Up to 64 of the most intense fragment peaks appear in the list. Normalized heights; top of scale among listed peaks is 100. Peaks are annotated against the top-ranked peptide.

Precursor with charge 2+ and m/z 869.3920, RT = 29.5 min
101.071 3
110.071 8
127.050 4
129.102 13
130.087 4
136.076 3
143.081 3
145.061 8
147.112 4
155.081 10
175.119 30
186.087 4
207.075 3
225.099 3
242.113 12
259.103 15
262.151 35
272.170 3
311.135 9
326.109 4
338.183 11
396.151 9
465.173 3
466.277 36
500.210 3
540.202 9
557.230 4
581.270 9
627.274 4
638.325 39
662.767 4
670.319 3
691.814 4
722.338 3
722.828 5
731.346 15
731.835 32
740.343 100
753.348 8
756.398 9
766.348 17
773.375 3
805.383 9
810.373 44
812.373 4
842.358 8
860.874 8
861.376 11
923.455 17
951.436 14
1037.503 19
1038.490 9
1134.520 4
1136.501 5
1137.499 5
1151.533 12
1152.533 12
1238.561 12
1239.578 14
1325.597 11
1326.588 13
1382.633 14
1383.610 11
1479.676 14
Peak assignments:
y(14)(2+)	740.343
y(7)	810.373
y(5)	638.325
y(3)	466.277
y(14)-17(2+)	731.835
y(1)	175.119
y(9)	1037.503
y(8)	923.455
b(3)	259.103
y(14)-18(2+)	731.346
y(14)	1479.676
y(13)	1382.633
y(12) 13C	1326.588
y(11)	1238.561
y(10) 13C	1152.533
y(10)	1151.533
internal PGS	242.113
parent-17(2+) 13C	861.376
y(2)	338.183
y(12)	1325.597
internal PG	155.081
b(5)-17	396.151
y(6)	753.348
parent-17(2+)	860.874
b(2)	145.061
y(13)(2+)	691.814
b(2)-18	127.050
internal PGSSNN	557.230
y(10)-17	1134.520
b(6)	500.210
Y immonium	136.076
Peptide matches:
#1 SGNPGSSNNLGDGDKYR - high
Molecular formula: C69H108N24O29 | Calculated monoisotopic mass: 1736.7714 Da | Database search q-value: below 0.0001 | Organism: Drosophila melanogaster | Precursor neutral mass: 1736.769 Da | Order not fixed by the main ion series: S1-G2, G13-D14

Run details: The specimen is from Drosophila melanogaster. Proteolysis was carried out with trypsin. The measurements used Q Exactive as the mass spectrometer and HCD for fragmentation.